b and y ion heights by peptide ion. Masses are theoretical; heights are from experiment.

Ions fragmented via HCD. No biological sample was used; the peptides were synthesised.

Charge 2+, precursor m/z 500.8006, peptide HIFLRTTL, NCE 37
132.102 20 y_1
251.150 260 b_2
334.197 20 y_3
398.219 30 b_3
490.298 70 y_4
511.303 10 b_4
603.382 110 y_5
750.451 999 y_6
863.535 460 y_7

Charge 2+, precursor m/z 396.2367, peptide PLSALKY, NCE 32
182.081 539 y_1
211.144 480 b_2
298.176 370 b_3
310.176 999 y_2
369.213 579 b_4
423.260 210 y_3
482.297 90 b_5
494.297 80 y_4
581.329 450 y_5
694.413 210 y_6

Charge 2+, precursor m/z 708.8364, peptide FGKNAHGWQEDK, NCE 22
147.113 250 y_1
262.140 583 y_2
333.192 166 b_3
391.182 125 y_3
447.235 166 b_4
518.272 291 b_5
519.241 125 y_4
606.791 541 y_10^2
635.302 333 y_11^2
635.784 999 b_11^2
655.331 874 b_6
762.342 583 y_6
898.432 250 b_8
899.401 458 y_7
970.438 250 y_8
1026.490 208 b_9
1084.481 500 y_9
1155.533 333 b_10
1270.560 291 b_11

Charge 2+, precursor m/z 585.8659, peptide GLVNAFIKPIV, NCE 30
118.086 360 y_1
171.113 789 b_2
270.181 480 b_3
328.223 999 y_3
451.279 90 y_8^2
455.261 260 b_5
456.318 859 y_4
569.402 480 y_5
602.330 210 b_6
715.414 180 b_7
716.471 649 y_6
787.508 430 y_7
901.551 839 y_8
1053.646 90 b_10

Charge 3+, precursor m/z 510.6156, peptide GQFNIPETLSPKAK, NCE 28
147.113 30 y_1
186.087 599 b_2
218.150 20 y_2
265.668 30 y_5^2
333.156 50 b_3
372.734 30 y_7^2
443.298 120 y_4
447.199 20 b_4
485.782 999 y_9^2
530.330 160 y_5
542.324 200 y_10^2
560.283 50 b_5
599.346 80 y_11^2
643.414 60 y_6
672.880 360 y_12^2
744.461 110 y_7
873.504 50 y_8
970.557 559 y_9
1083.641 20 y_10

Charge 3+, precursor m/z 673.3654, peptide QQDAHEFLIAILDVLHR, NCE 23
175.119 200 y_1
257.124 110 b_2
262.669 90 y_4^2
312.178 230 y_2
320.182 50 y_5^2
372.151 20 b_3
376.724 190 y_6^2
425.262 220 y_3
428.683 80 b_7^2
433.266 210 y_7^2
468.785 220 y_8^2
485.225 330 b_8^2
524.330 230 y_4
525.327 120 y_9^2
541.767 390 b_9^2
577.285 999 b_10^2
581.869 30 y_10^2
633.828 430 b_11^2
639.357 919 y_5
690.370 150 b_12^2
719.924 50 y_12^2
747.883 270 b_13^2
752.441 929 y_6
788.454 220 y_13^2
797.417 60 b_14^2
823.972 140 y_14^2
853.959 20 b_15^2
865.525 470 y_7
881.486 639 y_15^2
922.489 160 b_16^2
936.562 480 y_8
945.515 30 y_16^2
969.442 190 b_8
1049.647 100 y_9
1082.526 90 b_9
1153.564 170 b_10
1266.648 70 b_11

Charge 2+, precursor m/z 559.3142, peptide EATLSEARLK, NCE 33
147.113 50 y_1
201.087 150 b_2
260.197 20 y_2
302.135 140 b_3
352.208 60 y_6^2
408.751 50 y_7^2
416.298 30 y_3
459.274 120 y_8^2
487.335 200 y_4
494.793 60 y_9^2
616.378 220 y_5
703.410 999 y_6
816.494 320 y_7
858.432 20 b_8
917.541 240 y_8
988.579 30 y_9

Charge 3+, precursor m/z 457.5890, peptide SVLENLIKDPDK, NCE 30
147.113 180 y_1
187.108 350 b_2
262.140 120 y_2
359.193 999 y_3
471.766 140 y_8^2
474.219 130 y_4
536.288 190 y_9^2
592.830 709 y_10^2
602.314 230 y_5
642.364 40 y_11^2
715.398 290 y_6
828.483 120 y_7
942.525 250 y_8
1071.568 40 y_9

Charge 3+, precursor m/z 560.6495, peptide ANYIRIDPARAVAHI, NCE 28
132.102 40 y_1
186.087 20 b_2
269.161 40 y_2
417.751 999 y_8^2
670.875 40 b_12^2
706.394 460 b_13^2
747.931 20 y_13^2
774.923 210 b_14^2
846.447 430 b_7

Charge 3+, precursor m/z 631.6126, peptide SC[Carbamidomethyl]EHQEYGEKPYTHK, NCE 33
147.113 310 y_1
248.070 260 b_2
284.172 230 y_2
321.619 20 b_5^2
323.171 140 y_5^2
377.113 60 b_3
385.219 120 y_3
386.140 40 b_6^2
387.219 100 y_6^2
451.740 20 y_7^2
480.251 60 y_8^2
496.182 40 b_8^2
514.171 210 b_4
548.283 80 y_4
560.704 20 b_9^2
561.783 210 y_9^2
642.230 250 b_5
645.336 999 y_5
690.333 100 y_11^2
754.809 20 b_12^2
758.863 280 y_12^2
771.273 460 b_6
773.430 100 y_6
805.333 80 b_13^2
823.384 190 y_13^2
873.862 170 b_14^2
902.473 20 y_7
903.399 40 y_14^2
934.336 180 b_7
959.495 120 y_8
991.357 130 b_8
1120.400 380 b_9
1248.495 40 b_10
1251.600 30 y_10

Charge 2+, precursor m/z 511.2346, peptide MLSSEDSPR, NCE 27
175.119 20 y_1
245.132 260 b_2
332.164 50 b_3
359.204 40 y_3
389.172 30 y_7^2
445.714 50 y_8^2
474.231 50 y_4
603.273 70 y_5
690.305 120 y_6
777.337 999 y_7
890.421 140 y_8

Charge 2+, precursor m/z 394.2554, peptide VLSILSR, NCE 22
213.160 250 b_2
262.151 30 y_2
300.192 30 b_3
344.721 20 y_6^2
375.235 90 y_3
488.319 70 y_4
575.351 999 y_5
688.435 110 y_6